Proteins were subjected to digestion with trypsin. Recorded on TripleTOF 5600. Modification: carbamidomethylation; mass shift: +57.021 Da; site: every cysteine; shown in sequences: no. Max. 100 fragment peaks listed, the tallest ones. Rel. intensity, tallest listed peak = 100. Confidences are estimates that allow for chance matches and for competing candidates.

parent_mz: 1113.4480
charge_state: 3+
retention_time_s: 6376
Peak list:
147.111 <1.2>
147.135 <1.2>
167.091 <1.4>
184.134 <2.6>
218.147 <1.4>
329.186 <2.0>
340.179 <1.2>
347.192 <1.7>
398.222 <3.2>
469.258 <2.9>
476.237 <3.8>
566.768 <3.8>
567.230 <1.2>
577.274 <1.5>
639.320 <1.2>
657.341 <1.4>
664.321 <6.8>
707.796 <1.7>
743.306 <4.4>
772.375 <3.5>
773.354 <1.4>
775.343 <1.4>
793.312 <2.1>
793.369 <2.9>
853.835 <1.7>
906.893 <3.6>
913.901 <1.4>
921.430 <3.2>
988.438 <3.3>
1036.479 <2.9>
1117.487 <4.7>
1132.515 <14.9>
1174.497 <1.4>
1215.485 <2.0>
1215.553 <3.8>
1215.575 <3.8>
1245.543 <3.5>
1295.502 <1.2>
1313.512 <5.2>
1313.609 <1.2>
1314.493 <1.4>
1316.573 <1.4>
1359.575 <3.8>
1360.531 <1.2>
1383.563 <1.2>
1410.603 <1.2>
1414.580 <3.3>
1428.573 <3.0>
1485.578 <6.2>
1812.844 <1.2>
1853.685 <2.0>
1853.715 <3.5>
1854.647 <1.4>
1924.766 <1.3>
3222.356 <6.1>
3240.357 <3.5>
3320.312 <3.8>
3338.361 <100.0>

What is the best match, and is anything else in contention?
FLHASTDSEEGANS[Phospho]PTEATT[Phospho]PNQESTEEAK
P(correct): 95%

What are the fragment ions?
147.111 [y1]; 218.147 [y2]; 329.186 [y3-H2O]; 347.192 [y3]; 398.222 [b3]; 469.258 [b4]; 476.237 [y4]; 566.768 [y10 2+]; 577.274 [y5]; 639.320 [b6-H2O]; 657.341 [b6]; 664.321 [y6]; 707.796 [y12 2+]; 743.306 [y13 2+]; 772.375 [b7]; 775.343 [y7-H2O]; 793.369 [y7]; 853.835 [b16-H2O 2+]; 906.893 [y16 2+]; 913.901 [b18-H3PO4 2+]; 921.430 [y8]; 988.438 [b9]; 1117.487 [b10]; 1132.515 [y10]; 1174.497 [b11]; 1215.553 [y11-H3PO4]; 1245.543 [b12]; 1295.502 [y11-H2O]; 1313.512 [y11]; 1316.573 [y12-H3PO4]; 1359.575 [b13]; 1414.580 [y12]; 1853.715 [b17]; 1924.766 [b18]

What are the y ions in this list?
y1, y2, y3, y4, y5, y6, y7, y8, y10, y11, y12, y13 and y16.

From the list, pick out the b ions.
b3, b4, b6, b7, b9, b10, b11, b12, b13, b17 and b18.

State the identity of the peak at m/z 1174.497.
The peak at m/z 1174.497 is assigned to b11, which represents the first 11 residues (FLHASTDSEEG), charge 1+.